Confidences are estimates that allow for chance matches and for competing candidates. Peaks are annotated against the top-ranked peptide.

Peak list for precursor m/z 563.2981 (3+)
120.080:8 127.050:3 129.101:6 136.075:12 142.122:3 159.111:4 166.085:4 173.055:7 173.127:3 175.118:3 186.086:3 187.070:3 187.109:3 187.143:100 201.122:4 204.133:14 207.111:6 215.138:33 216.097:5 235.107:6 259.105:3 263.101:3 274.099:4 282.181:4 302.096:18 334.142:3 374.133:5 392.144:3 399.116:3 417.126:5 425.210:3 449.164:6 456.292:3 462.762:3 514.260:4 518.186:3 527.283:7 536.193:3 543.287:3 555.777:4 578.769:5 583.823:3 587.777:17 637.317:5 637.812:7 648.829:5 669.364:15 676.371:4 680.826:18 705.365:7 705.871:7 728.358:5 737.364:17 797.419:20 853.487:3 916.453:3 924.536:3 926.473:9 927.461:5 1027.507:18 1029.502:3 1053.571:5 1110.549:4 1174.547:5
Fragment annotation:
- 129.101: y1-H2O
- 173.055: internal DG
- 173.127: internal LS-CO
- 187.070: internal EG
- 187.109: y2-NH3
- 187.143: a2
- 201.122: internal LS
- 204.133: y2
- 215.138: b2
- 334.142: internal SVM(+15.99)
- 514.260: y10++
- 555.777: y11-CH4SO++
- 578.769: y11-H2O++
- 587.777: y11++
- 637.317: y12++
- 637.812: y12++ iso1
- 648.829: y13-CH4SO++
- 669.364: y6
- 680.826: y13++
- 705.365: y14-CH4SO++
- 705.871: y14-CH4SO++ iso1
- 728.358: y14-H2O++
- 737.364: y14++
- 797.419: y8
- 926.473: y9
- 1027.507: y10
- 1110.549: y11-CH4SO
- 1174.547: y11
Candidate peptides:
1. TILSVM(+15.99)TEGAPRPDGK (confidence 0.90)
Mods: oxidation on M6
Calculated mass: 1686.8611 Da
Backbone bonds with an ion: 9 of 15

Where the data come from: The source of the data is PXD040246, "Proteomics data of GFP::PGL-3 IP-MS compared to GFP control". Sample origin: Caenorhabditis elegans. Recorded for this sample: material: embryos; treatment: heat stress (26 °C); extract: GFP-Trap immunoprecipitation. The digestion used trypsin. Instrument and fragmentation method: Orbitrap Exploris 480, HCD.